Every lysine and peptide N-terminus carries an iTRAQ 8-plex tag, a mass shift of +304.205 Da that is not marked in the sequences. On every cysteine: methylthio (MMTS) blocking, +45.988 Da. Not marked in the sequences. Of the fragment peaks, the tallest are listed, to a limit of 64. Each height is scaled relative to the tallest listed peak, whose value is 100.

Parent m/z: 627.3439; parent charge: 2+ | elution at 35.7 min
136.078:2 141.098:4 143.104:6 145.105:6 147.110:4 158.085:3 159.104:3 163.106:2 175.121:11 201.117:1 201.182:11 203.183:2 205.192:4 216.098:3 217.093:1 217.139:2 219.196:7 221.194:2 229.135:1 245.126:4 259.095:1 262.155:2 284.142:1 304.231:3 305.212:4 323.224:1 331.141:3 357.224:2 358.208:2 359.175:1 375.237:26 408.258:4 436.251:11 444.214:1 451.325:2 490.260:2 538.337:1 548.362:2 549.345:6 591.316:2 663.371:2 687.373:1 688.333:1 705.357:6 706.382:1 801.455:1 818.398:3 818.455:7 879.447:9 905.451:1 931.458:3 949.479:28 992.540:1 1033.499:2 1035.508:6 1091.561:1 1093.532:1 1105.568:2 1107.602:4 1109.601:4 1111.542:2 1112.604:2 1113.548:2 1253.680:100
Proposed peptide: MINTDLSR
Confidence in the match: 0.99
Modifications: only the fixed ones
Precursor mass error: -1.6 ppm
Cleavages seen: 7 of 7
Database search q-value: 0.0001
Source protein: Large ribosomal subunit protein uL4 (RPL4, P36578)
Position in protein: 284-291
Taxon: Homo sapiens
Measured neutral mass: 1252.673 Da
Fragment matches: y1 +R at 175.12, y2 +S at 262.16, y3 +L at 375.24, y4 +D at 490.26, y5 +T at 591.32, y6 +N at 705.36, y7 +I at 818.46, b1 +M at 436.25, b2 +I at 549.35, b3 +N at 663.37, b5 +TD at 879.45, b6 +L at 992.54, y2-NH3 at 245.13, y3-H2O at 357.22, y3-NH3 at 358.21, y6-NH3 at 688.33, a1 at 408.26, int INTD at 444.21, tag ion at 305.21

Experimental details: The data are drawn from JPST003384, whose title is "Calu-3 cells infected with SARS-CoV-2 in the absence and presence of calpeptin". The analysed material came from Homo sapiens. For digestion, trypsin was used. Instrument = TripleTOF 5600.